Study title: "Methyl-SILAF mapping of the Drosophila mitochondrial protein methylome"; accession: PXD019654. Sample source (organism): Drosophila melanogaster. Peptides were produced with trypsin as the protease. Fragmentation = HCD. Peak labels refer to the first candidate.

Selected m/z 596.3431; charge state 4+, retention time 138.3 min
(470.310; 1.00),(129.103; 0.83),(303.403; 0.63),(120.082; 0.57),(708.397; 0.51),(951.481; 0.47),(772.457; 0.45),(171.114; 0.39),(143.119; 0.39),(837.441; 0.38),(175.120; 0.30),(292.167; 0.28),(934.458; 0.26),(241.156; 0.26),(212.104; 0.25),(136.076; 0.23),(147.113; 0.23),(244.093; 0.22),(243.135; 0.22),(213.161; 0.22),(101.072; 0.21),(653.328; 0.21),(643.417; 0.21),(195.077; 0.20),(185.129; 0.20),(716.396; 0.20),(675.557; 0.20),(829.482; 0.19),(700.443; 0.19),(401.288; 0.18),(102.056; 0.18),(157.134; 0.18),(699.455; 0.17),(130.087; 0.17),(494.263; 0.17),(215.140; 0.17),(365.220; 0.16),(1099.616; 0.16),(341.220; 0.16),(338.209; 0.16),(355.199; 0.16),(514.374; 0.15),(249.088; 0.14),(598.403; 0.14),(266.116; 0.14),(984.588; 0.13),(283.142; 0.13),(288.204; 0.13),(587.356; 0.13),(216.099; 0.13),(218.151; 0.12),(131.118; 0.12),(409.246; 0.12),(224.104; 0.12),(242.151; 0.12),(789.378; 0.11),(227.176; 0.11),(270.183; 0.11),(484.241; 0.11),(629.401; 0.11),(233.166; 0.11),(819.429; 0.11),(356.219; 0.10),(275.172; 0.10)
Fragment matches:
m/z 175.12: y1
m/z 470.31: y4
m/z 598.40: y5
m/z 699.46: y6
m/z 984.59: y9
m/z 1099.62: y10
m/z 212.10: b2
m/z 283.14: b3
m/z 195.08: b2-NH3
m/z 266.12: b3-NH3
m/z 338.21: LEL-H2O internal
m/z 356.22: LEL internal
m/z 101.07: immonium Q
m/z 102.06: immonium E
m/z 136.08: immonium Y
Suggested sequence: NPALELLQYIKDGDLTKPVVR
Est. probability: 0.90
Molecular formula: C108H180N28O32; Calculated mass: 2381.3318 Da; Explained intensity: 24%; Bond coverage: 8 of 20; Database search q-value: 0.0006; Protein: Small ribosomal subunit protein mS29 (mRpS29, Q9W253); Protein positions: 97-117; Protein's organism: Drosophila melanogaster; Observed mass: 2381.343 Da